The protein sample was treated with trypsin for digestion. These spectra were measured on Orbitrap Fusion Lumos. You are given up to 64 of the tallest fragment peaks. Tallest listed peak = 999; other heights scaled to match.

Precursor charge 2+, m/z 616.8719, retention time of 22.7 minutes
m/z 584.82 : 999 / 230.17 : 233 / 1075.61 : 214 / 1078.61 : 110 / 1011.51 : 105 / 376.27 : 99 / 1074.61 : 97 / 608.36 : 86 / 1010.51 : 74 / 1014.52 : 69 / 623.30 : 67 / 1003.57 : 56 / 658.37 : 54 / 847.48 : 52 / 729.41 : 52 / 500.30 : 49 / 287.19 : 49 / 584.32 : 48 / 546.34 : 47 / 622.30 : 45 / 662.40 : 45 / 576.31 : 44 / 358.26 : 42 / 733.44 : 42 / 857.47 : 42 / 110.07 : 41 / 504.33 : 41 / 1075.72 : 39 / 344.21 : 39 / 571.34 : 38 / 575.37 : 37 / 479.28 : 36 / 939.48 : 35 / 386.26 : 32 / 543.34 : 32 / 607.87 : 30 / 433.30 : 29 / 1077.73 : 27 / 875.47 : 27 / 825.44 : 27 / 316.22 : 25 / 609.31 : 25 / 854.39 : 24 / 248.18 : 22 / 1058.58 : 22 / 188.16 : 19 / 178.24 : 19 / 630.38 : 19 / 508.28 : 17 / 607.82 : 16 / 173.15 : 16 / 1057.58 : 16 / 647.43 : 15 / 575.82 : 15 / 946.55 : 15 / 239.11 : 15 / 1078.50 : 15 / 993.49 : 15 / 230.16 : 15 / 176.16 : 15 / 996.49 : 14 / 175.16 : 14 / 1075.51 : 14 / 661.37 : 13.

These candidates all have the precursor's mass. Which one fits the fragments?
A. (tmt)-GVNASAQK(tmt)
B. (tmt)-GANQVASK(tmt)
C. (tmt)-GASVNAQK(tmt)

A fits best.

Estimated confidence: 99%
Fragment assignments: 230.17 is intact tag, 376.27 is y1, 608.36 is prec-17(2+), 658.37 is b5, 847.48 is y6, 729.41 is b6, 500.30 is b3, 287.19 is b1, 662.40 is y4, 358.26 is a2, 733.44 is y5, 857.47 is b7, 504.33 is y2, 571.34 is b4, 575.37 is y3, 386.26 is b2, 543.34 is a4, 607.87 is prec-18(2+), 630.38 is a5, 946.55 is y7